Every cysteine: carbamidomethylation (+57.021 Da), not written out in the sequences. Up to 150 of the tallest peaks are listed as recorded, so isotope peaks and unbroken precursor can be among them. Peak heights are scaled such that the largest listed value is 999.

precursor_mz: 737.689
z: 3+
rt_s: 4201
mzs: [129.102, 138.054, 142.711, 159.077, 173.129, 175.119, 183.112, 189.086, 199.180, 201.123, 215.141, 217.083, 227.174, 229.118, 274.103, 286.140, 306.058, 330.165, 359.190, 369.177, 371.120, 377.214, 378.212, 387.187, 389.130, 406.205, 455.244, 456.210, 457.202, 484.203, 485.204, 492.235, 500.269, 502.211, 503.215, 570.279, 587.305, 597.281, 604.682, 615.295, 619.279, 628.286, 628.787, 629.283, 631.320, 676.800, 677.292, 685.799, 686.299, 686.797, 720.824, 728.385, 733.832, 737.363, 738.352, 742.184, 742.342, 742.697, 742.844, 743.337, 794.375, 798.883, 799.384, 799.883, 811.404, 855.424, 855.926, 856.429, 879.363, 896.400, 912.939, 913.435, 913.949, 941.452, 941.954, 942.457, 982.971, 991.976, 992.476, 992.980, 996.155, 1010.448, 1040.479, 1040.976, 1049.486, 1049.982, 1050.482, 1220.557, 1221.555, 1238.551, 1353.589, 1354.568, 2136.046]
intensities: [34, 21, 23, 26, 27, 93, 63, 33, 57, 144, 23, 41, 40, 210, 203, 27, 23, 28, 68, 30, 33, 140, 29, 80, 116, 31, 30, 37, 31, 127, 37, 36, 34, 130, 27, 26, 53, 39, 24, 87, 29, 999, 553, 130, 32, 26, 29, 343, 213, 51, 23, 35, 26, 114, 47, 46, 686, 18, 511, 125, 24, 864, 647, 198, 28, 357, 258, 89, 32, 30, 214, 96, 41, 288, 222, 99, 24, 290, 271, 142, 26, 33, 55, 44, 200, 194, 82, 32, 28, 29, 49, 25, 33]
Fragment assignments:
175.119: y1
377.214: y3
492.235: y4
811.404: y6
406.205: y6^2+
628.286: y11^2+
685.799: y12^2+
742.342: y13^2+
798.883: y14^2+
855.424: y15^2+
912.939: y16^2+
941.452: y17^2+
991.976: y18^2+
1049.486: y19^2+
229.118: b2
330.165: b3
387.187: b4
502.211: b5
615.295: b6
728.385: b7
631.320: y5-NH3
794.375: y6-NH3
1010.448: y8-NH3
619.279: y11-H2O^2+
676.800: y12-H2O^2+
677.292: y12-NH3^2+
733.832: y13-NH3^2+
982.971: y18-H2O^2+
1040.479: y19-H2O^2+
369.177: b4-H2O
484.203: b5-H2O
201.123: a2
359.190: a4
587.305: a6
159.077: TG internal
189.086: DT-CO internal
199.180: II-CO internal
217.083: DT internal
227.174: II internal
274.103: DTG internal
286.140: GDI internal
389.130: DTGD internal
485.204: b5-H2O isotope
503.215: b5 isotope
628.787: y11^2+ isotope
686.299: y12^2+ isotope
686.797: y12^2+ 2nd isotope
742.844: y13^2+ isotope
799.384: y14^2+ isotope
799.883: y14^2+ 2nd isotope
855.926: y15^2+ isotope
856.429: y15^2+ 2nd isotope
913.435: y16^2+ isotope
941.954: y17^2+ isotope
942.457: y17^2+ 2nd isotope
992.476: y18^2+ isotope
992.980: y18^2+ 2nd isotope
1040.976: y19-H2O^2+ isotope
1049.982: y19^2+ isotope
1050.482: y19^2+ 2nd isotope
Ranked matches:
1. LDTGDIIIDGGNSEYRDTTR (0.99)
Intensity explained: 88%
Backbone bonds with an ion: 13 of 19
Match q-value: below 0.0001
Protein: 6-phosphogluconate dehydrogenase, decarboxylating (PGD, P52209)
Protein positions: 92-111
Protein's organism: Homo sapiens
Neutral mass: 2210.045 Da
Order not shown by the fragments: G10-E14, Y15-R16

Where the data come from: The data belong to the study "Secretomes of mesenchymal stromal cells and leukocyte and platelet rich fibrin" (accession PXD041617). Source organism: Homo sapiens. Experimental condition: material: L-PRF conditioned medium; extract: conditioned medium, 3 kDa ultrafiltration. Proteins were subjected to digestion with trypsin. Mass spectrometer LTQ Orbitrap Elite, fragmentation HCD.